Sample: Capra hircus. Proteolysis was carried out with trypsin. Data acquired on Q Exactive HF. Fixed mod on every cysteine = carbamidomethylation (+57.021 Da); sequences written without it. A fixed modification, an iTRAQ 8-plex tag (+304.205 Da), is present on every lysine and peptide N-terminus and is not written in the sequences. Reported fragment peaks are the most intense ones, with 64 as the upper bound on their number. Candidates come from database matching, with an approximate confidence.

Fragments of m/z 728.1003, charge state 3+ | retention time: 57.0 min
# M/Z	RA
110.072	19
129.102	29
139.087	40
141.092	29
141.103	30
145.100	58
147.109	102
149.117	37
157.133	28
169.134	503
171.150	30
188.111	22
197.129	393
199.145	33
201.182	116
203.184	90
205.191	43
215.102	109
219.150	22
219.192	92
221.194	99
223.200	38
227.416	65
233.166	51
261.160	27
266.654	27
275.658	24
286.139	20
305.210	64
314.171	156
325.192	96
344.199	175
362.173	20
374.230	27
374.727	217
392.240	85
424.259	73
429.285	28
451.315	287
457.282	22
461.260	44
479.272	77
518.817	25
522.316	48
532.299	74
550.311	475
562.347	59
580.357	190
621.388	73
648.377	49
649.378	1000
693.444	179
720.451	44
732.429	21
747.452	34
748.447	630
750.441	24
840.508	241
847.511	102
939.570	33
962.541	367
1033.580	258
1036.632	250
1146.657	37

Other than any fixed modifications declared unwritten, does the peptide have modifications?
No, none to report.

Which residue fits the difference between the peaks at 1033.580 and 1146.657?
The match is leucine or isoleucine (L/I): gap 113.077, residue mass 113.084.

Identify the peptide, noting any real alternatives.
SSAVVVDAIPVFLEK, probability 99%

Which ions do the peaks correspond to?
int. PV-CO 169.134, int. VV-CO 171.150, int. PV 197.129, int. VV 199.145, int. VD 215.102, int. FL 261.160, int. VDA 286.139, tag ion 305.210, int. VVD 314.171, b1 392.240, y1 451.315, b2-H2O 461.260, b2 479.272, y6 2+ 518.817, a3 522.316, b3-H2O 532.299, b3 550.311, y2-H2O 562.347, y2 580.357, a4 621.388, b4 649.378, y3 693.444, a5 720.451, b5 748.447, y4 840.508, b6 847.511, y5 939.570, b7 962.541, b8 1033.580, y6 1036.632, b9 1146.657

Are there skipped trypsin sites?
Zero.

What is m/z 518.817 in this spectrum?
Ion: y6 2+. m/z: 518.817. Corresponds to the last 6 residues (PVFLEK), charge 2+.

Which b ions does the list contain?
b1, b2, b3, b4, b5, b6, b7, b8 and b9.

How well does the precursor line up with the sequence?
A theoretical m/z of 728.1030 puts the error at -3.6 ppm.